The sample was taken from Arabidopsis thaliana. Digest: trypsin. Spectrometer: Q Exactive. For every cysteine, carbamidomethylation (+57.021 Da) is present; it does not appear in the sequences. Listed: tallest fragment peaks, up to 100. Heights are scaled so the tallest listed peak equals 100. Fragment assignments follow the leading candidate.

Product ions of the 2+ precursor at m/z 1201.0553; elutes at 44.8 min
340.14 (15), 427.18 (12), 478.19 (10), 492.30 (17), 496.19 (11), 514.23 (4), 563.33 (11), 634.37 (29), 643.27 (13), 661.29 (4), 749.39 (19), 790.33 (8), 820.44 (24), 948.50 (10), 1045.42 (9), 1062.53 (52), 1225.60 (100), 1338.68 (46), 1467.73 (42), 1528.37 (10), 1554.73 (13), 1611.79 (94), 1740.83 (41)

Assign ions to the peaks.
{"y4": 492.30, "y5 +A": 563.33, "y6 +A": 634.37, "y7 +D": 749.39, "y8 +A": 820.44, "y9 +Q": 948.50, "y10 +N": 1062.53, "y11 +Y": 1225.60, "y12 +I": 1338.68, "y13 +E": 1467.73, "y14 +S": 1554.73, "y15 +G": 1611.79, "y16 +E": 1740.83, "b3 +[Gln->pyro-Glu]-QDI": 340.14, "b4 +S": 427.18, "b6 +SF": 661.29, "b7 +E": 790.33, "b6-H2O": 643.27, "b10-H2O": 1045.42}

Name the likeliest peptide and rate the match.
[Gln->pyro-Glu]-QDISSFEGSEIYNQADAAGFIR (prob. 0.99)

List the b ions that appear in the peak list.
b3, b4, b6 and b7.

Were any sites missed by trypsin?
Zero.